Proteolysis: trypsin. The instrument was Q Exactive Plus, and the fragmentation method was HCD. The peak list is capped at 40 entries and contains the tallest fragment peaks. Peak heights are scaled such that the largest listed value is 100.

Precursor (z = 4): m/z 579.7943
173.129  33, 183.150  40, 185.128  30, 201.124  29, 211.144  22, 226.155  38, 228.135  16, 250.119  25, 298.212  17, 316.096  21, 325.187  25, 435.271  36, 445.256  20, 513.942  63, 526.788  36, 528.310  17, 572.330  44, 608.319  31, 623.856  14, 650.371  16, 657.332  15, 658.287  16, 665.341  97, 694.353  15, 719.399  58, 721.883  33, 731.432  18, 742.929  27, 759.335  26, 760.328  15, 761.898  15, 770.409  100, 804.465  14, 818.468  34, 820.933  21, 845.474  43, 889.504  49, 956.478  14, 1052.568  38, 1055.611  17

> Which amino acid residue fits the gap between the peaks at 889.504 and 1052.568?
They sit 163.064 apart, and that matches tyrosine (Y) (residue mass 163.063).

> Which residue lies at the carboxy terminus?
Arginine, R.

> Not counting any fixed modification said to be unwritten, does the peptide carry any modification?
Yes, as follows: a heavy SILAC label on R19.

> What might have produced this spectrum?
MSLNTETPLNYYAVFHHLR[+10.0083] - 99%

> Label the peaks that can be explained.
185.128 y1, 298.212 y2, 435.271 y3, 572.330 y4, 719.399 y5, 818.468 y6, 889.504 y7, 445.256 y7++, 1052.568 y8, 526.788 y8++, 608.319 y9++, 665.341 y10++, 721.883 y11++, 770.409 y12++, 513.942 y12+++, 820.933 y13++, 761.898 y12-NH3++, 658.287 b6-H2O, 759.335 b7-H2O, 173.129 int. SL-CO, 183.150 int. PL-CO, 201.124 int. SL, 211.144 int. PL, 228.135 int. LN, 325.187 int. PLN

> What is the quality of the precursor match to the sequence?
The theoretical value, m/z 579.7922, yields a relative error of +3.6 ppm.

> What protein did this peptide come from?
2-hydroxyacyl-CoA lyase (Hacl, Q7K3B7), residues 357 to 375.

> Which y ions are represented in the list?
y1, y2, y3, y4, y5, y6, y7, y8, y9, y10, y11, y12 and y13.

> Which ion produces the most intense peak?
For m/z 770.409, the assignment is y12++: the last 12 residues (PLNYYAVFHHLR), charge 2+.